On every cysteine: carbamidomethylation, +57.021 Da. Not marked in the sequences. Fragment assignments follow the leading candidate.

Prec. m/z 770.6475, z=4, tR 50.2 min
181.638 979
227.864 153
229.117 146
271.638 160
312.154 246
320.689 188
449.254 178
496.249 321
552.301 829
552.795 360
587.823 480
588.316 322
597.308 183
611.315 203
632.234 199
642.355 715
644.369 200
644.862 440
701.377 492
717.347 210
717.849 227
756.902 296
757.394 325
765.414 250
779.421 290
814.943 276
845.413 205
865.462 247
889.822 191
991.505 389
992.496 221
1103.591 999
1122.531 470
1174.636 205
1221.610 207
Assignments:
int(VE): 229.12
b10^2+: 496.25
y9^2+: 552.30
y10^2+: 587.82
b12^2+: 611.32
y5: 642.36
y11^2+: 644.37
y12^2+: 701.38
b14-H2O^2+: 717.35
b14-NH3^2+: 717.85
y13-NH3^2+: 756.90
y13^2+: 765.41
y6: 779.42
y14^2+: 814.94
b9-H2O: 845.41
y15^2+: 865.46
b10: 991.51
y9: 1103.59
b11: 1122.53
y10: 1174.64
b12: 1221.61
Best candidate: VNGGHPVTTQMVETVQNLAPNLHPEQIR
Reliability: 0.90
Mods: none
Elemental formula: C132H215N41O42S
Error: -1.9 ppm
Backbone bonds with an ion: 12 of 27
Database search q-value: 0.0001
Species: Saccharomyces cerevisiae
Precursor neutral mass: 3078.561 Da
Stretches of unproven order: V1-Q10, P20-L22, P24-R28

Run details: Species sampled: Saccharomyces cerevisiae. Recorded for this sample: strain: BY4741; material: isolated vacuoles; genotype: vps35 deletion; time: stationary phase. Cleaved with trypsin. Spectra were recorded on Orbitrap Eclipse using HCD fragmentation.